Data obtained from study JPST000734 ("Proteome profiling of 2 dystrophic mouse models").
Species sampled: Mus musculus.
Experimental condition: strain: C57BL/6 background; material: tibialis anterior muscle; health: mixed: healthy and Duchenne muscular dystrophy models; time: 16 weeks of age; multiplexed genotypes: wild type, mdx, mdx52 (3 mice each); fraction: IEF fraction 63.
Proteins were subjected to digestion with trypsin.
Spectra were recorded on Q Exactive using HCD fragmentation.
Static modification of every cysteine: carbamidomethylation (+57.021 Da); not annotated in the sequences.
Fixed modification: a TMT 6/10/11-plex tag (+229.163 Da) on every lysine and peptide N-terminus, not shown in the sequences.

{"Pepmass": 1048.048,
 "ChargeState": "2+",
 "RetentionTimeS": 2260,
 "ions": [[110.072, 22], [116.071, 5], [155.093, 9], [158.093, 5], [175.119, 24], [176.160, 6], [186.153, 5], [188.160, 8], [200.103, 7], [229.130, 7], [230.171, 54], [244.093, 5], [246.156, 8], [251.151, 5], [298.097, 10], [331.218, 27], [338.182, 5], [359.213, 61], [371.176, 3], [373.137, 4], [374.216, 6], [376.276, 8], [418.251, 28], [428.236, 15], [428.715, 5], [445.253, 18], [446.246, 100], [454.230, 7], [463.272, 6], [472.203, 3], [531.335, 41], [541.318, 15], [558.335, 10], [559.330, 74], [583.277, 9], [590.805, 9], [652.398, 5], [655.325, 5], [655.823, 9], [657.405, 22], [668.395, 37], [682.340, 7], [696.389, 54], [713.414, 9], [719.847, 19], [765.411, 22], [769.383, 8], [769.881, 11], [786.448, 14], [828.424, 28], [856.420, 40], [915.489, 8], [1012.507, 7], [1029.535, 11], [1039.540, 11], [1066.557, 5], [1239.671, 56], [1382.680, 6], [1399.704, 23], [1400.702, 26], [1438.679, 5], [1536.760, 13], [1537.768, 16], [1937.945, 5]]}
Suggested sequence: ESLHCPLNEEVIAQAR (99%)
Modified residues: only the fixed ones
Formula: C86[13C]4H148N25[15N]O29S
Theoretical neutral mass: 2094.0731 Da
Bond coverage: 14 of 15
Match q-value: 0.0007
Organism: Mus musculus
Neutral mass: 2094.081 Da
Stretches of unproven order: P6-L7
What each peak is:
110.072 immonium H
158.093 y(1)-NH3
175.119 y(1)
200.103 internal AQ
229.130 y(2)-NH3
230.171 intact tag
244.093 internal NE
246.156 y(2)
251.151 internal LH
298.097 internal HC
331.218 a(1)
338.182 internal SLH
359.213 b(1)
371.176 internal CPL
373.137 internal NEE
374.216 y(3)
418.251 a(2)
428.236 b(2)-H2O
445.253 y(4)
446.246 b(2)
454.230 internal PLNE
472.203 internal NEEV
531.335 a(3)
541.318 b(3)-H2O
558.335 y(5)
559.330 b(3)
583.277 internal PLNEE
590.805 b(8) 2+
655.325 b(9) 2+
655.823 b(9) 2+ isotope
657.405 y(6)
668.395 a(4)
682.340 internal PLNEEV
696.389 b(4)
719.847 b(10) 2+
769.383 b(11) 2+
769.881 b(11) 2+ isotope
786.448 y(7)
828.424 a(5)
856.420 b(5)
915.489 y(8)
1012.507 y(9)-NH3
1029.535 y(9)
1039.540 prec-NH3 2+
1066.557 b(7)
1239.671 y(11)
1382.680 y(12)-NH3
1399.704 y(12)
1400.702 y(12) isotope
1438.679 b(10)
1536.760 y(13)
1537.768 b(11)